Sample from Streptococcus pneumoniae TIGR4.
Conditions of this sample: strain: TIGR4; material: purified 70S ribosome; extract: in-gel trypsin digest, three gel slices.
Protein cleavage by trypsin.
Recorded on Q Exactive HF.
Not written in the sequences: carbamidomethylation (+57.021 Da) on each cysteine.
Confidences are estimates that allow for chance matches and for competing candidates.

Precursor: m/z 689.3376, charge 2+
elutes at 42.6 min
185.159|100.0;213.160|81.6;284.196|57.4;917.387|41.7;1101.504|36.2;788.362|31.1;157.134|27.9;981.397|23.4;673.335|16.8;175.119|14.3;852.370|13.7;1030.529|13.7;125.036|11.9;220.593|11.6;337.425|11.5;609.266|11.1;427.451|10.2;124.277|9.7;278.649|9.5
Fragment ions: 175.119 [y1+] | 981.397 [y8+] | 213.160 [b2+] | 284.196 [b3+]
Interpretation: IVAIEDETGQM[Oxidation]R
Probability: 0.90
Also possible: none
Mods: oxidation on M11
Elemental formula: C56H96N16O22S
Monoisotopic mass: 1376.6606 Da
Share of listed intensity explained: 33%
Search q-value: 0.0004
From protein: Nicotinate phosphoribosyltransferase (SP_1421, A0A0H2UQS6)
Taxon: Streptococcus pneumoniae
Order not fixed by the main ion series: I1-V2, E5-M11